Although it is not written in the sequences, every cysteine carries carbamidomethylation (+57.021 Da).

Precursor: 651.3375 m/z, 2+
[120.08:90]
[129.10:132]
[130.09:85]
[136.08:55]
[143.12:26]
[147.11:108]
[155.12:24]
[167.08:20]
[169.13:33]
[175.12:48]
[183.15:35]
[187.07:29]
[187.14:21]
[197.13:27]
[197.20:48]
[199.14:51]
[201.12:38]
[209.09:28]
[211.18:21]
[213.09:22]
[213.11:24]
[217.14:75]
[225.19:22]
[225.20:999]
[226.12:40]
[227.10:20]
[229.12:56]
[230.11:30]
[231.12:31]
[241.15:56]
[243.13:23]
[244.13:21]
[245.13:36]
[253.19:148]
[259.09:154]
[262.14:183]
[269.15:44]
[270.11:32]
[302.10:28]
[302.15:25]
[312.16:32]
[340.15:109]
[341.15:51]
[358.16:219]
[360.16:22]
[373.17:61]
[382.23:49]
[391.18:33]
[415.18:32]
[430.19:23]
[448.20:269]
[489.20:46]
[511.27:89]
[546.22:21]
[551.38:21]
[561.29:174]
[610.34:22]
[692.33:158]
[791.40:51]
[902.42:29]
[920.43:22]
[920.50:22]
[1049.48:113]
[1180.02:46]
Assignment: (+26)-LIEEVMIGEDK - highly likely, 90%
Modifications: an acetaldehyde adduct on the N-terminus
Precursor error: +1.5 ppm
Bond coverage: 9 of 10
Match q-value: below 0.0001
Observed mass: 1300.660 Da
Peak annotations:
y1-H2O 129.10
y1-NH3 130.09
y1 147.11
int GE 187.07
int EV-CO 201.12
int MI-CO 217.14
a2 225.20
int EV 229.12
int VM 231.12
int IE 243.13
y2-H2O 244.13
int MI 245.13
b2 253.19
int EE 259.09
y2 262.14
int GED 302.10
int MIG 302.15
int EEV-H2O 340.15
int EEV 358.16
int EVM 360.16
y3-H2O 373.17
b3 382.23
y3 391.18
int IGED 415.18
y4-H2O 430.19
y4 448.20
int EEVM 489.20
b4 511.27
y5 561.29
b5 610.34
y6 692.33
y7 791.40
y8-H2O 902.42
y8 920.43
y9 1049.48

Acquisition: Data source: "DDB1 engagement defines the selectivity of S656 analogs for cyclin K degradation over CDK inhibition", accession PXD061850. Source species: Homo sapiens. The study characterises S656, a molecular glue degrader that drives CRL4-dependent degradation of cyclin K, found in a phenotypic screen of primary acute myeloid leukemia specimens. Whole-proteome mass spectrometry compared OCI-AML5 cells treated for 5 hours with 8 µM S656 or DMSO vehicle in biological triplicate. The sample: strain: OCI-AML5; material: cells. The digesting enzyme was trypsin. MS instrument: Q Exactive HF | fragmentation: HCD.